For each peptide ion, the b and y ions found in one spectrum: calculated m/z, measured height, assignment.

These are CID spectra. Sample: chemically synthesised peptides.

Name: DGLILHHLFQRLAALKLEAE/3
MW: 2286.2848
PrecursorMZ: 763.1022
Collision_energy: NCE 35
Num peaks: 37
219.098 22 y2
286.140 176 b3
348.140 11 y3
399.224 121 b4
461.224 33 y4
512.308 44 b5
523.793 11 b9++
557.335 55 y10++
587.822 33 b10++
589.319 132 y5
621.364 110 y11++
649.367 208 b6
665.873 143 b11++
694.898 219 y12++
702.403 88 y6
722.415 187 b12++
751.440 219 y13++
773.440 77 y7
786.426 99 b7
793.452 560 b14++
819.970 769 y14++
844.477 88 y8
849.994 801 b15++
888.499 999 y15++
899.510 110 b8
914.041 274 b16++
945.041 735 y16++
957.562 66 y9
970.583 263 b17++
1001.583 219 y17++
1035.105 198 b18++
1046.578 33 b9
1070.623 99 b19++
1174.637 22 b10
1241.721 22 y11
1388.790 22 y12
1501.874 22 y13

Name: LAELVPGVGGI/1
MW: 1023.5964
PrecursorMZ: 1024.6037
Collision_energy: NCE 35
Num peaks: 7
499.287 999 y6
526.324 50 b5
598.356 50 y7
680.398 60 b7
779.466 300 b8
836.488 80 b9
893.509 50 b10

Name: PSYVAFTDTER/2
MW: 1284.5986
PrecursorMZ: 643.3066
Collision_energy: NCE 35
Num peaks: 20
185.092 20 b2
304.162 10 y2
348.155 260 b3
405.209 130 y3
420.198 50 y7++
447.224 250 b4
518.261 280 b5
520.236 140 y4
551.264 20 y9++
594.780 20 y10++
621.284 450 y5
665.329 120 b6
766.377 30 b7
768.352 749 y6
839.389 999 y7
881.404 60 b8
938.458 310 y8
1101.521 210 y9
1111.494 20 b10
1188.553 60 y10

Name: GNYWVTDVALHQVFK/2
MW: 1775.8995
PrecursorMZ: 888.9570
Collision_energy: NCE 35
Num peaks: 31
294.181 70 y2
335.135 70 b3
393.250 60 y3
471.282 20 y8++
521.308 240 y4
528.795 20 y9++
579.319 30 y10++
620.283 200 b5
628.854 100 y11++
658.367 350 y5
692.836 20 b12++
721.330 80 b6
721.893 270 y12++
742.370 70 b13++
771.451 280 y6
803.425 260 y13++
815.904 90 b14++
836.357 80 b7
842.488 529 y7
860.446 190 y14++
935.426 90 b8
941.557 390 y8
1006.463 70 b9
1056.584 300 y9
1119.547 80 b10
1157.631 999 y10
1256.700 639 y11
1384.664 100 b12
1442.779 70 y12
1483.733 190 b13
1630.801 110 b14

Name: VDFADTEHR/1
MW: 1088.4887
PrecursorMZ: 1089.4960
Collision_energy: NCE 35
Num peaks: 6
312.178 30 y2
542.268 260 y4
548.235 20 b5
657.295 20 y5
875.401 999 y7
915.384 60 b8

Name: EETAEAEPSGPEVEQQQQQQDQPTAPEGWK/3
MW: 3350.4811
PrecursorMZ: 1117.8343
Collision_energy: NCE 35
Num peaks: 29
390.214 10 y3
560.220 20 b5
616.309 190 y5
631.257 30 b6
687.346 30 y6
756.857 10 y13++
760.300 160 b7
884.916 20 y15++
885.446 220 y8
944.384 30 b9
948.945 40 y16++
1001.406 20 b10
1013.505 80 y9
1063.001 20 y18++
1098.459 10 b11
1128.532 20 y10
1176.049 30 y20++
1204.559 80 y21++
1227.501 10 b12
1248.075 20 y22++
1256.591 20 y11
1296.602 999 y23++
1326.570 50 b13
1361.123 70 y24++
1396.642 50 y25++
1455.612 30 b14
1461.163 30 y26++
1496.681 10 y27++
1583.671 10 b15

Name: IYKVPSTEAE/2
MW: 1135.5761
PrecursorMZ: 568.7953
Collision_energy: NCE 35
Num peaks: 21
219.098 100 y2
277.155 200 b2
348.140 20 y3
395.229 20 b7++
405.250 250 b3
430.722 10 y8++
449.188 30 y4
459.750 60 b8++
495.269 460 b9++
504.318 759 b4
512.253 130 y9++
536.220 160 y5
601.371 80 b5
633.273 999 y6
688.403 20 b6
732.341 579 y7
789.451 70 b7
860.436 989 y8
918.493 250 b8
989.530 210 b9
1023.499 130 y9

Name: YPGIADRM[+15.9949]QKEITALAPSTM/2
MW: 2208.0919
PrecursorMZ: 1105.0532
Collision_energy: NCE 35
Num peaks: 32
435.191 295 y4
506.228 227 y5
617.293 114 b6
619.312 45 y6
653.316 23 b11++
690.349 23 y7
773.394 45 b7
791.397 68 y8
795.901 136 b14++
796.910 68 y14++
852.443 386 b15++
854.424 23 y15++
887.961 999 b16++
889.942 45 y16++
904.481 45 y9
920.429 45 b8
936.488 91 b17++
946.484 23 y17++
974.995 636 y18++
980.004 114 b18++
1023.522 45 y19++
1030.528 272 b19++
1048.488 114 b9
1161.618 45 y11
1176.583 114 b10
1305.626 136 b11
1418.710 227 b12
1519.757 68 b13
1590.794 136 b14
1592.813 114 y14
1703.879 363 b15
1774.916 500 b16

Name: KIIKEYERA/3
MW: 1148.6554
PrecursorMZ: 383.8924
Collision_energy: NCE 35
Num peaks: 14
242.186 50 b2
246.156 110 y2
269.635 30 y4++
306.708 30 b5++
334.156 20 y5++
355.270 410 b3
375.199 70 y3
398.203 160 y6++
454.745 450 y7++
483.365 70 b4
511.287 999 y8++
538.262 170 y4
667.305 120 y5
795.400 50 y6

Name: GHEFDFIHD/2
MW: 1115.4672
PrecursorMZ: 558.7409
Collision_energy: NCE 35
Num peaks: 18
195.088 430 b2
271.104 410 y2
324.130 350 b3
367.151 10 b6++
384.188 80 y3
397.179 40 y6++
423.693 20 b7++
461.701 50 y7++
471.199 170 b4
492.222 739 b8++
530.230 310 y8++
531.256 889 y4
586.226 300 b5
646.283 190 y5
733.294 150 b6
793.352 689 y6
846.378 759 b7
922.394 999 y7